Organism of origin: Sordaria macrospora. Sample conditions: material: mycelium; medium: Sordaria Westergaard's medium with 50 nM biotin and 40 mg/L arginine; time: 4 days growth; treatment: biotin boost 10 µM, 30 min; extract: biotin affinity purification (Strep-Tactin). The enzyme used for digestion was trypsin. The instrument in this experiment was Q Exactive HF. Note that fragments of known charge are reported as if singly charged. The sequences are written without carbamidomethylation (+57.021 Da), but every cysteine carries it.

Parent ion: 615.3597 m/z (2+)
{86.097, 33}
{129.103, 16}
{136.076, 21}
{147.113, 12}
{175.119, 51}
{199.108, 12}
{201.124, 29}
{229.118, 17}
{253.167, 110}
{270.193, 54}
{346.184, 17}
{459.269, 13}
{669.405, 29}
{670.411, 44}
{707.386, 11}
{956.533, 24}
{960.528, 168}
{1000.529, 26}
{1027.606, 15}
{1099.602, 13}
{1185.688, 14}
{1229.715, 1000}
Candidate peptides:
1) LRPGVATFNVR - good
Formula: C55H92N18O14
Theoretical neutral mass: 1228.7040 Da
Backbone bonds with an ion: 4 of 10
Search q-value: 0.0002
From protein: Glutamate synthase [NADH] (SMACR_02431, A0A8S8ZNE8)
Taxon: Sordaria macrospora
Observed mass: 1228.705 Da
Order not fixed by the main ion series: L1-R2, P3-V5, A6-N9
Peak identities:
1229.715  precursor+
960.528  y9+
253.167  b2-NH3+
270.193  b2+
175.119  y1+
86.097  immonium L/I
956.533  b9+
1099.602  y10-NH3+
707.386  y6+